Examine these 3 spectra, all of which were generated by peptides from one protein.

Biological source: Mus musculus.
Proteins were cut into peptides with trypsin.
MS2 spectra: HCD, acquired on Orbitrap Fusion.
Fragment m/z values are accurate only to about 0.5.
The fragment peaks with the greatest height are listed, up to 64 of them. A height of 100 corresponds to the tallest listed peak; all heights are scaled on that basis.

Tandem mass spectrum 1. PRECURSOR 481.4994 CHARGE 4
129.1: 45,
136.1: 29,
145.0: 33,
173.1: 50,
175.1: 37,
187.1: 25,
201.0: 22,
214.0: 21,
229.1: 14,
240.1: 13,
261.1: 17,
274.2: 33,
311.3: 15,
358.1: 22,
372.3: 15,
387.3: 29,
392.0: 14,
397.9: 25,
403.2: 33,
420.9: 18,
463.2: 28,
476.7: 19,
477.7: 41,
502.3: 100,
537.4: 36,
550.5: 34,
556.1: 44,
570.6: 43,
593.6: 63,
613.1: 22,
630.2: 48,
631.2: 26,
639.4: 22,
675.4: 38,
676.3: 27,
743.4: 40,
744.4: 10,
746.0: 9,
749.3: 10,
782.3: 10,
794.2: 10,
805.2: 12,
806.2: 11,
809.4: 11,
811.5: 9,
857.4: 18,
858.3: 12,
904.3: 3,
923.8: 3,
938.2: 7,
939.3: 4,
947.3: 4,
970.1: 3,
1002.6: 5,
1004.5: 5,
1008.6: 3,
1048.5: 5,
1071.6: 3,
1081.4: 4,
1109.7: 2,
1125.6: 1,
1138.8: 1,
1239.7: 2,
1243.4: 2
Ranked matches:
1) GSIDRM[+15.9949]FDKNLQDLVR (99%)
Fragment assignments:
- 502.3: y4
- 593.6: y14^3
- 630.2: y5
- 556.1: y13^3
- 743.4: y6
- 175.1: y1
- 274.2: y2
- 145.0: b2
- 387.3: y3
- 631.2: y5 M+1
- 187.1: b4^2
- 857.4: y7
- 372.3: y6^2
- 240.1: b3-H2O
- 805.2: b7-H2O
- 858.3: y7 M+1
- 744.4: y6 M+1
- 1048.5: b9-H2O

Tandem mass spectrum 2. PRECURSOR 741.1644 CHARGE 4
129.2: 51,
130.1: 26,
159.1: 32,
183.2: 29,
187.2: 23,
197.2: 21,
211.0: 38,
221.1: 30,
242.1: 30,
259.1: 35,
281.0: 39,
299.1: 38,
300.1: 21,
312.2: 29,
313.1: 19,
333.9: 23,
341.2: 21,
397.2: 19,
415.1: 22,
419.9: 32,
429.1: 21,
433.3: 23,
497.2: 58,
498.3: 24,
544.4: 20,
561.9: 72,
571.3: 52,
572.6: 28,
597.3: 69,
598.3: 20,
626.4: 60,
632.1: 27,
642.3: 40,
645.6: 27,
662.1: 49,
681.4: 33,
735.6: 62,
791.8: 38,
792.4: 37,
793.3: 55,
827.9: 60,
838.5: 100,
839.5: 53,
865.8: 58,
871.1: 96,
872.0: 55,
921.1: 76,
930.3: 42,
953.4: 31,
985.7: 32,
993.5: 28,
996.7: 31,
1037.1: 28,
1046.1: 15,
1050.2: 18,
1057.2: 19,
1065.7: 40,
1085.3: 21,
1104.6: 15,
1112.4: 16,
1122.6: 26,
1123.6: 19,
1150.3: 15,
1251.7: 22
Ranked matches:
1) LQAKGVPVAEEVSALFAGELNPVAPKAQK (99%)
Fragment assignments:
- 838.5: y8
- 871.1: y17^2
- 561.9: b11^2
- 597.3: b6
- 735.6: y14^2
- 626.4: y12^2
- 827.9: y16^2
- 497.2: b10^2
- 839.5: y8 M+1
- 571.3: y5
- 662.1: y13^2
- 1065.7: y10
- 642.3: y6
- 791.8: y15^2
- 299.1: b6^2
- 419.9: y8^2
- 221.1: b4^2
- 242.1: b2
- 993.5: b10
- 1122.6: b11
- 433.3: b9^2
- 1251.7: y12
- 1085.3: y21^2
- 598.3: b6 M+1
- 1123.6: b11 M+1
- 397.2: b8^2
- 1104.6: b11-H2O

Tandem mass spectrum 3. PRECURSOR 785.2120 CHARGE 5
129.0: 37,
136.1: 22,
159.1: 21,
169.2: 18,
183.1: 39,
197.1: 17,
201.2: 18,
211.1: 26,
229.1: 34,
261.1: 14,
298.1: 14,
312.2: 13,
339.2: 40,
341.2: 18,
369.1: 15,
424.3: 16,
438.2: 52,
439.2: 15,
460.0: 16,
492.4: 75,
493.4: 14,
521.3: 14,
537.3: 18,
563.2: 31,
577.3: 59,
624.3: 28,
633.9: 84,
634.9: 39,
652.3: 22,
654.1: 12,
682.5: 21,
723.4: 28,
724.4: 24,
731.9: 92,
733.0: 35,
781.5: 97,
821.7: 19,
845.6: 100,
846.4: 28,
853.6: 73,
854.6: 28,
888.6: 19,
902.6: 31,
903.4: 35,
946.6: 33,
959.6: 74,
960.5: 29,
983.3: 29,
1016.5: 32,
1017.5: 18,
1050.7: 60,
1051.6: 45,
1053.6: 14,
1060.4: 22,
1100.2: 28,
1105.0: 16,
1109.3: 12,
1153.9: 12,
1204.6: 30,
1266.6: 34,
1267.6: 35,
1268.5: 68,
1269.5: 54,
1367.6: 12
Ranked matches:
1) RYQDAPGVEHIPVVQIDLSVPLKVPGMPM[+15.9949]SDQYVK (90%)
2) RYQDAPGVEHIPVVQIDLSVPLKVPGM[+15.9949]PMSDQYVK (10%)
The doubt is over which residue is modified.
Fragment assignments, taking the likeliest candidate:
- 845.6: b15^2
- 731.9: b13^2
- 633.9: b11^2
- 492.4: y8^2
- 959.6: b17^2
- 853.6: y15^2
- 1268.5: y11
- 1050.7: b19-H2O^2
- 577.3: b10^2
- 1269.5: y11 M+1
- 129.0: a1 or y1-H2O
- 1266.6: b11
- 229.1: y2-NH3
- 946.6: y17^2
- 1016.5: b9
- 563.2: b4
- 983.3: y8
- 1100.2: b20-H2O^2
- 1060.4: y19^2
- 652.3: y5
- 136.1: immonium Y
- 682.5: b12^2
- 1017.5: b9 M+1
- 537.3: y4
- 1109.3: b20^2
- 1367.6: y12

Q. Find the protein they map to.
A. AP-3 complex subunit delta-1 (Ap3d1, O54774).

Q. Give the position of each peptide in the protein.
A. GSIDRMFDKNLQDLVR (8-23), LQAKGVPVAEEVSALFAGELNPVAPKAQK (585-613), RYQDAPGVEHIPVVQIDLSVPLKVPGMPMSDQYVK (692-726).

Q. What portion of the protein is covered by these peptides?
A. 80 of 1199 amino acid residues (7%).